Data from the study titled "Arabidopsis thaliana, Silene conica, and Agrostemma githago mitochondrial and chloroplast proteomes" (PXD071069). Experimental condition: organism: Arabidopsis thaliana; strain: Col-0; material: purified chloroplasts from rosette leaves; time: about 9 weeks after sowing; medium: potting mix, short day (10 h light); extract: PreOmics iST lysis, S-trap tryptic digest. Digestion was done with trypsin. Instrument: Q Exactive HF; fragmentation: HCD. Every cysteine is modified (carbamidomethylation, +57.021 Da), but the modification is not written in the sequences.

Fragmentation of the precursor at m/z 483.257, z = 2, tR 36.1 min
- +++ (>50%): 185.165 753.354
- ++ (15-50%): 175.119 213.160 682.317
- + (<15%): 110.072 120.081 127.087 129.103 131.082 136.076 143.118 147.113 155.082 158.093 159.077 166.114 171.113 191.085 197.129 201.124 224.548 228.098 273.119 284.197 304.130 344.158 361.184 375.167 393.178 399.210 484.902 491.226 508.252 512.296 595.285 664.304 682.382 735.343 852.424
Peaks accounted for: {"imm. F": 120.081, "internal AS-28": 131.082, "internal VA-28": 143.118, "y1-17": 158.093, "internal AS": 159.077, "internal VA": 171.113, "y1": 175.119, "a2": 185.165, "b2": 213.160, "y2-17": 273.119, "b3": 284.197, "y3-17": 344.158, "y3": 361.184, "internal ASSF": 393.178, "y4-17": 491.226, "y4": 508.252, "y5": 595.285, "y6-18": 664.304, "y6": 682.317, "y7-18": 735.343, "y7": 753.354, "y8": 852.424}
Candidate sequences:
- LVASSFADR (99%)
Molecular formula: C42H68N12O14; Explained intensity: 90%; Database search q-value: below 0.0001; Measured neutral mass: 964.499 Da; Order not shown by the fragments: A7-D8